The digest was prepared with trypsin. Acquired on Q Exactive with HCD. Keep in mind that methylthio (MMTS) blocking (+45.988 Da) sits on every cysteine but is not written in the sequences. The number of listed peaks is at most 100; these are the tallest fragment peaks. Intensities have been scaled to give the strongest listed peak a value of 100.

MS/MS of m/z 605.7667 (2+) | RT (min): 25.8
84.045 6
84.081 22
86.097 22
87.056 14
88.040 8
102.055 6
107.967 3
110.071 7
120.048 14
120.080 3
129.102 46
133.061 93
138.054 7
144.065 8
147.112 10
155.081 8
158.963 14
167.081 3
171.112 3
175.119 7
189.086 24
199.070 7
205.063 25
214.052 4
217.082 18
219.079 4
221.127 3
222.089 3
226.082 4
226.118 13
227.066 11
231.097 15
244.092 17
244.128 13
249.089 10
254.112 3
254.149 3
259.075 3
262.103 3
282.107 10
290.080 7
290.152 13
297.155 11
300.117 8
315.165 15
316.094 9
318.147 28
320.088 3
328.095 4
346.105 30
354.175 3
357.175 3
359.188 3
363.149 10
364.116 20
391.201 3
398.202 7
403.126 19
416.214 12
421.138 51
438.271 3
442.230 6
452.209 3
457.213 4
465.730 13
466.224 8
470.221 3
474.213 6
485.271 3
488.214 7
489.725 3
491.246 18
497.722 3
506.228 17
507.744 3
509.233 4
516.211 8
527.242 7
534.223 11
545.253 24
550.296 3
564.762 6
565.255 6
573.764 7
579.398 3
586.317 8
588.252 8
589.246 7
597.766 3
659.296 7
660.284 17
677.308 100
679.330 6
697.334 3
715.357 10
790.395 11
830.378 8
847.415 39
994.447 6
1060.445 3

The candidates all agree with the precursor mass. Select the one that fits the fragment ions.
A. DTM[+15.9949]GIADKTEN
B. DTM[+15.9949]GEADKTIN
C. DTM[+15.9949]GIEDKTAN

It's A: DTM[+15.9949]GIADKTEN. Number of matched b and y ions: 12 for A, 8 for B and 10 for C.

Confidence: 0.99
Matched peaks: y1 at 133.061, y2 at 262.103, y3 at 363.149, y4 at 491.246, y6 at 677.308, y7 at 790.395, y8 at 847.415, y9 at 994.447, b2 at 217.082, b3 at 364.116, b4 at 421.138, b5 at 534.223, y2-H2O at 244.092, y5-NH3 at 589.246, y6-H2O at 659.296, y6-NH3 at 660.284, b2-H2O at 199.070, b3-CH4SO at 300.117, b3-H2O at 346.105, b4-H2O at 403.126, b5-CH4SO at 470.221, b5-H2O at 516.211, a1 at 88.040, a2 at 189.086, a5 at 506.228, precursor-CH4SO++ at 573.764, internal-GI at 171.112, internal-M[+15.9949]G at 205.063, internal-TE at 231.097, internal-DK at 244.128, internal-TM[+15.9949] at 249.089, internal-ADK at 315.165, internal-M[+15.9949]GI at 318.147, internal-GIAD at 357.175, internal-ADKT at 416.214, imm(E-H2O) at 84.045, imm(K-NH3) at 84.081, imm(L/I) at 86.097, imm(N) at 87.056, imm(E) at 102.055